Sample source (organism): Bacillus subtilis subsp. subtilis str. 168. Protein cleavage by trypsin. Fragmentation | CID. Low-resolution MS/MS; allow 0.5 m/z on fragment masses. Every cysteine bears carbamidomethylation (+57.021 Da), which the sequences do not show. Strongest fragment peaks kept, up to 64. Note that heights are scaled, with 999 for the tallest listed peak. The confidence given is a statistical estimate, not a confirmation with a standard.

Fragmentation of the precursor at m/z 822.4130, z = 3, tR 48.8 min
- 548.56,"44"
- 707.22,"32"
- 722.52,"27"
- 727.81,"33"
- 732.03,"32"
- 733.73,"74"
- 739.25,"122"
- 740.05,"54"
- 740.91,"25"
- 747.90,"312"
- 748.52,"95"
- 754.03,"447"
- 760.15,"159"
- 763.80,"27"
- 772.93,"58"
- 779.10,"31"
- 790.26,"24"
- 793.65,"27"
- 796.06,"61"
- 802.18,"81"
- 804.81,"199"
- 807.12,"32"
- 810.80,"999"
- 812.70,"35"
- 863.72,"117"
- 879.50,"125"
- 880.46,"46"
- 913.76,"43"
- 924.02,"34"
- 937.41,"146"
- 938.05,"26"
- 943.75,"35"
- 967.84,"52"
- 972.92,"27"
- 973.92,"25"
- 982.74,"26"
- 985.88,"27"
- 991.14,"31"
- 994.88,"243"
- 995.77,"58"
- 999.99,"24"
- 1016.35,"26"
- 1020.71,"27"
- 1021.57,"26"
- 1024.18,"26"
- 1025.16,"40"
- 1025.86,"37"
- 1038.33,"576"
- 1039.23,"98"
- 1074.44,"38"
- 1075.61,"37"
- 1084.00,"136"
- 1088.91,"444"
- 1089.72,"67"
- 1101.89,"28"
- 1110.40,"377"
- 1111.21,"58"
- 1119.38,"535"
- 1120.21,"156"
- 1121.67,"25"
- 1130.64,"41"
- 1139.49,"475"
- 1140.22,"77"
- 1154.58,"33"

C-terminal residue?
Leucine or isoleucine, i.e. L/I.

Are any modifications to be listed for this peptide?
No, there is none to report.

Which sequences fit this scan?
GMTTSDFAEITTDKPEKSLLAPL
Estimated probability: 99%

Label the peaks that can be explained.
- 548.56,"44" [unassigned]
- 707.22,"32" [unassigned]
- 722.52,"27" [unassigned]
- 727.81,"33" [unassigned]
- 732.03,"32" [unassigned]
- 733.73,"74" [unassigned]
- 739.25,"122" [unassigned]
- 740.05,"54" [unassigned]
- 740.91,"25" [unassigned]
- 747.90,"312" [unassigned]
- 748.52,"95" [unassigned]
- 754.03,"447" [unassigned]
- 760.15,"159" [y21(3+)]
- 763.80,"27" [unassigned]
- 772.93,"58" [unassigned]
- 779.10,"31" [unassigned]
- 790.26,"24" [unassigned]
- 793.65,"27" [unassigned]
- 796.06,"61" [unassigned]
- 802.18,"81" [unassigned]
- 804.81,"199" [unassigned]
- 807.12,"32" [unassigned]
- 810.80,"999" [unassigned]
- 812.70,"35" [unassigned]
- 863.72,"117" [y16(2+)]
- 879.50,"125" [unassigned]
- 880.46,"46" [unassigned]
- 913.76,"43" [unassigned]
- 924.02,"34" [unassigned]
- 937.41,"146" [y17(2+)]
- 938.05,"26" [unassigned]
- 943.75,"35" [unassigned]
- 967.84,"52" [unassigned]
- 972.92,"27" [unassigned]
- 973.92,"25" [unassigned]
- 982.74,"26" [unassigned]
- 985.88,"27" [unassigned]
- 991.14,"31" [unassigned]
- 994.88,"243" [y18(2+)]
- 995.77,"58" [unassigned]
- 999.99,"24" [unassigned]
- 1016.35,"26" [unassigned]
- 1020.71,"27" [unassigned]
- 1021.57,"26" [unassigned]
- 1024.18,"26" [unassigned]
- 1025.16,"40" [unassigned]
- 1025.86,"37" [unassigned]
- 1038.33,"576" [y19(2+)]
- 1039.23,"98" [unassigned]
- 1074.44,"38" [unassigned]
- 1075.61,"37" [unassigned]
- 1084.00,"136" [b20(2+)]
- 1088.91,"444" [y20(2+)]
- 1089.72,"67" [unassigned]
- 1101.89,"28" [unassigned]
- 1110.40,"377" [unassigned]
- 1111.21,"58" [unassigned]
- 1119.38,"535" [b21(2+)]
- 1120.21,"156" [unassigned]
- 1121.67,"25" [unassigned]
- 1130.64,"41" [unassigned]
- 1139.49,"475" [y21(2+)]
- 1140.22,"77" [unassigned]
- 1154.58,"33" [b11]

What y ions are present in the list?
y16, y17, y18, y19, y20 and y21.

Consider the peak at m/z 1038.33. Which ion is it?
The ion observed at m/z 1038.33 is y19(2+). It represents the last 19 residues (SDFAEITTDKPEKSLLAPL), charge 2+.

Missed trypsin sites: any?
1, C-terminal to K17.

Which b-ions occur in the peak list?
b11, b20 and b21.